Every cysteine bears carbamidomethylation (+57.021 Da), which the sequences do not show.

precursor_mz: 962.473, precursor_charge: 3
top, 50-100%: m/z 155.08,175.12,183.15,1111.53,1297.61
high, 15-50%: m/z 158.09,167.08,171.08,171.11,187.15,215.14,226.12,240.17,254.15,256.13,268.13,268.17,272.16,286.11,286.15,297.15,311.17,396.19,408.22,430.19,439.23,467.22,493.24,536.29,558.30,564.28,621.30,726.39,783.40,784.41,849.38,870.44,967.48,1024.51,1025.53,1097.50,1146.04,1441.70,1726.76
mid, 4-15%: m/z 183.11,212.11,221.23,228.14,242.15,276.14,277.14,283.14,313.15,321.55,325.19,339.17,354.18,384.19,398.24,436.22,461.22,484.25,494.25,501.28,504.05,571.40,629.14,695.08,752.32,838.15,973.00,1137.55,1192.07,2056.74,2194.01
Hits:
1) GLTGPIGP[+15.9949]P[+15.9949]GPAGAP[+15.9949]GDKGESGPSGPAGPTGAR - 10%
2) GLTGPIGPP[+15.9949]GP[+15.9949]AGAP[+15.9949]GDKGESGPSGPAGPTGAR - 10%
3) GLTGP[+15.9949]IGPP[+15.9949]GPAGAP[+15.9949]GDKGESGPSGPAGPTGAR - 10%
The doubt is over which residue is modified.
Labelled peaks, taking the likeliest candidate:
175.12	y(1)
501.28	y(5)
558.30	y(6)
726.39	y(8)
783.40	y(9)
870.44	y(10)
967.48	y(11)
484.25	y(11)++
1024.51	y(12)
1111.53	y(13)
1297.61	y(15)
171.11	b(2)
272.16	b(3)
158.09	y(1)-NH3
286.15	y(3)-NH3
254.15	b(3)-H2O
311.17	b(4)-H2O
408.22	b(5)-H2O
226.12	int GPA
256.13	int TGP
268.13	int P[+15.9949]GP
268.17	int GPI
297.15	int PAGA
313.15	int AGAP[+15.9949]
396.19	int P[+15.9949]GPAG
430.19	int DKGE
467.22	int P[+15.9949]GPAGA

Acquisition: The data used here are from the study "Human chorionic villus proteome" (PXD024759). The sample under study is from Homo sapiens. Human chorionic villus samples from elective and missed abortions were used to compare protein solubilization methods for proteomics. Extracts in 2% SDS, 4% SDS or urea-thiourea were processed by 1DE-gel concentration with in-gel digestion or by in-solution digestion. Recorded for this sample: material: chorionic villus. Digestion was done with trypsin. Spectra were acquired on Q Exactive.